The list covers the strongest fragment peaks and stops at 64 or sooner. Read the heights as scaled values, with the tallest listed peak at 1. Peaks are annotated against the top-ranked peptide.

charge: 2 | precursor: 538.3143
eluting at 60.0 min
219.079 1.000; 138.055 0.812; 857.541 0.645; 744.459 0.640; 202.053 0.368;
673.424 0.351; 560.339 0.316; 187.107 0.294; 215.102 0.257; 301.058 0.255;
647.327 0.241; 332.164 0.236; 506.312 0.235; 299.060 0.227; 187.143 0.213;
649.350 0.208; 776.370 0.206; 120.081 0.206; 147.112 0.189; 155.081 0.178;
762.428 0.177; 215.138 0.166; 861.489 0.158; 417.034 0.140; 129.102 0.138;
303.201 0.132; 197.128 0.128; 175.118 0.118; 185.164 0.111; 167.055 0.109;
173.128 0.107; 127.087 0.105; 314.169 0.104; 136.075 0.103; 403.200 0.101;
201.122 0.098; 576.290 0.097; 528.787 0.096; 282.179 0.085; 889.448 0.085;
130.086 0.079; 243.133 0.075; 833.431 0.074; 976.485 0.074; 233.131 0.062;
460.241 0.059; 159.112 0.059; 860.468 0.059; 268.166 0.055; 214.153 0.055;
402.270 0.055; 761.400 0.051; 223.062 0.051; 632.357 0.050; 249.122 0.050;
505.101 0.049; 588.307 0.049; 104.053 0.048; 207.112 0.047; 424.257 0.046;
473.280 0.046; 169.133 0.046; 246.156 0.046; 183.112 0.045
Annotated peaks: y1 = 147.112, y3 = 303.201, y4 = 402.270, y6 = 560.339, y7 = 673.424, y8 = 744.459, y9 = 857.541, b2 = 219.079, b3 = 332.164, b4 = 403.200, y1-H2O = 129.102, y1-NH3 = 130.086, b2-CH4SO = 155.081, b3-CH4SO = 268.166, parent-CH4SO++ = 506.312, imm(M) = 104.053
What it could be:
1) AM[Oxidation]IALGTVGVK	99%
PTMs: oxidation on M2
Chemical formula: C47H86N12O14S
Precursor error: +3.1 ppm
Protein: Peroxidase (AXG93_4698s1150, A0A176VKJ0)
Position in protein: 297-307
Observed mass: 1074.614 Da

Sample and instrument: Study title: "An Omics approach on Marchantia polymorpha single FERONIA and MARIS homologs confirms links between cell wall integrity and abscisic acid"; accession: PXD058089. Sample source (organism): Marchantia polymorpha. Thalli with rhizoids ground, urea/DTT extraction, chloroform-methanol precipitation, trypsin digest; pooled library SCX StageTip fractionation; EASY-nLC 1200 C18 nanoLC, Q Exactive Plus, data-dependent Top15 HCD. The sample: run type: fraction series; material: thallus with rhizoids; pooled conditions: Tak-1, Tak-2, Mpfer-1, Mpmri-1; extract: strong cation exchange fractionation; fraction: SCX fraction 5. The enzyme used for digestion was trypsin. Spectra from Q Exactive Plus, fragmentation method HCD.